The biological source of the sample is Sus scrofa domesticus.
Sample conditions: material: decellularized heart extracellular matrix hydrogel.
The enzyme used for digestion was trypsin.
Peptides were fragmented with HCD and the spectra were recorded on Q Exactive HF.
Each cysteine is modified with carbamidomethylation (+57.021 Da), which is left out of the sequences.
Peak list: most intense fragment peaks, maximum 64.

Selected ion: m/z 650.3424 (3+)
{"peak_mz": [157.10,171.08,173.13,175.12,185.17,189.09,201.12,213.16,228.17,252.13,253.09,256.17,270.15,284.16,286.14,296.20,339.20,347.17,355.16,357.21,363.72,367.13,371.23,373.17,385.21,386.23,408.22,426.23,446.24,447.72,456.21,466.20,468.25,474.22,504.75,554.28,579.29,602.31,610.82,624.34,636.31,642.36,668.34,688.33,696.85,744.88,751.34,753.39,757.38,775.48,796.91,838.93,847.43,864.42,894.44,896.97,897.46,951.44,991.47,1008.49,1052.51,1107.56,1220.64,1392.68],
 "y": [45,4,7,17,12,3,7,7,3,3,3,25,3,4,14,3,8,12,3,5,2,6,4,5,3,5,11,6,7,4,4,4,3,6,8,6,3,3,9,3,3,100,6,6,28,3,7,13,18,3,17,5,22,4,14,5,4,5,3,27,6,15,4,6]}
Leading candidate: (carb)-LVTSIGDIVNHDPVVGDR, probability 85%
PTMs: carbamylation on the N-terminus
Molecular formula: C83H137N25O29
Backbone bonds with an ion: 15 of 17
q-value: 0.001
Measured neutral mass: 1948.005 Da
Residues the ladder does not order: P13-V14, G16-D17
Labelled peaks:
b1	157.10
TS-H2O internal	171.08
VT-CO internal	173.13
y1	175.12
IV-CO internal	185.17
TS internal	189.09
VT internal	201.12
IV internal	213.16
a2	228.17
HD internal	253.09
b2	256.17
IGD internal	286.14
PVV internal	296.20
b3-H2O	339.20
y3	347.17
b3	357.21
NHD internal	367.13
SIGD internal	373.17
GDIV internal	385.21
b4-H2O	426.23
y4	446.24
y8^2	447.72
VNHD internal	466.20
PVVGD internal	468.25
y9^2	504.75
y10^2	554.28
y11-NH3^2	602.31
y11^2	610.82
y6-H2O	624.34
y6	642.36
y12^2	668.34
y13-NH3^2	688.33
y13^2	696.85
y14-NH3^2	744.88
y14^2	753.39
y7	757.38
y15^2	796.91
y16^2	847.43
y8	894.44
y17^2	896.97
y9-NH3	991.47
y9	1008.49
y10	1107.56
y11	1220.64
y13	1392.68